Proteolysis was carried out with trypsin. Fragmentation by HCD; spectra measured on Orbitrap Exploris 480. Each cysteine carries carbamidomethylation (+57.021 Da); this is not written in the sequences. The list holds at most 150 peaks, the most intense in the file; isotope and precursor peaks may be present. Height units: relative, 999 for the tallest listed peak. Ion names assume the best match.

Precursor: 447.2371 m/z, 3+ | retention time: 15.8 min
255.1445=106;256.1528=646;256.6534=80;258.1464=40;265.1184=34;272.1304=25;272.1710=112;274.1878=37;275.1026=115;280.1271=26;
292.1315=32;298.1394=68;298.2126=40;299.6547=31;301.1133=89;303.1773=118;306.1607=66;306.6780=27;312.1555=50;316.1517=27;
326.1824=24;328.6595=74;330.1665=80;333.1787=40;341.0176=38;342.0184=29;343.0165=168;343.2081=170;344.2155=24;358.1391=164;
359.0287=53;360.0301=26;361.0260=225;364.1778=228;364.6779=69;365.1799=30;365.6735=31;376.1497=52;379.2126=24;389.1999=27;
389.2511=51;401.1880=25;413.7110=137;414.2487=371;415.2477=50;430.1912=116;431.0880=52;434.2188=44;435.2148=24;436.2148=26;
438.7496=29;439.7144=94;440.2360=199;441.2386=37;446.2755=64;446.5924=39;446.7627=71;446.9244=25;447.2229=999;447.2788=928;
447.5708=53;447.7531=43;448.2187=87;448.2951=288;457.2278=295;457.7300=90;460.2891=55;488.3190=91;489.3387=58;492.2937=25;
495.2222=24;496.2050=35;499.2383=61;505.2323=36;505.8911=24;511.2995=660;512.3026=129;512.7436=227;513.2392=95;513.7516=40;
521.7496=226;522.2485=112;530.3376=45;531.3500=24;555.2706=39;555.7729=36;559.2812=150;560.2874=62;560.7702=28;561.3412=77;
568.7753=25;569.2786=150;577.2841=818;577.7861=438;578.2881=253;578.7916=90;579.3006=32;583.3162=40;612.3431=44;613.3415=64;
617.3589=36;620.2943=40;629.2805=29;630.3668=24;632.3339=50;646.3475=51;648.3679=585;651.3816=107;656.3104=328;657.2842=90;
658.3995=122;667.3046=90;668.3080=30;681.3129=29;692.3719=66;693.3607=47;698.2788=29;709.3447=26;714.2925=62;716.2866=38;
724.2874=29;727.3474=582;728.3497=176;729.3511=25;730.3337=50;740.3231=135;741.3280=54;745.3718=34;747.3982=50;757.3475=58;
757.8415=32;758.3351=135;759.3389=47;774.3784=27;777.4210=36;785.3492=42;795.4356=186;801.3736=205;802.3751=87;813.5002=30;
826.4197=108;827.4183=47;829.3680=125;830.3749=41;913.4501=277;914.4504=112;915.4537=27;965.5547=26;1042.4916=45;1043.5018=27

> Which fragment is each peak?
| m/z | ion |
|---|---|
| 727.3474 | y7 |
| 656.3104 | y6 |
| 457.2278 | y9++ |
| 913.4501 | y9 |
| 364.1778 | y7++ |
| 512.7436 | y10-H2O++ |
| 521.7496 | y10++ |
| 440.2360 | y4 |
| 728.3497 | y7 isotope |
| 569.2786 | y5 |
| 413.7110 | y8++ |
| 303.1773 | y3 |
| 914.4504 | y9 isotope |
| 522.2485 | y10++ isotope |
| 826.4197 | y8 |
| 457.7300 | y9++ isotope |
| 330.1665 | int. LES |
| 328.6595 | y6++ |
| 364.6779 | y7++ isotope |
| 298.1394 | int. ESV-H2O |
| 312.1555 | int. LES-H2O |
| 827.4183 | y8 isotope |
| 1042.4916 | y10 |
| 298.2126 | b3 |
| 258.1464 | int. SVA |
| 441.2386 | y4 isotope |
| 365.1799 | y7++ 2nd isotope |
| 1043.5018 | y10 isotope |
| 316.1517 | int. ESV |
| 915.4537 | y9 2nd isotope |
| 709.3447 | y7-H2O |
| 729.3511 | y7 2nd isotope |

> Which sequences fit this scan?
ALLESVASEHGAR - confident, 99%

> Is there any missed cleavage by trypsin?
Missed cleavages: none.

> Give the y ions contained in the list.
y3, y4, y5, y6, y7, y8, y9 and y10.

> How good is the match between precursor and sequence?
Against the calculated m/z of 447.2370, the error is +0.2 ppm.

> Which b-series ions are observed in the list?
b3.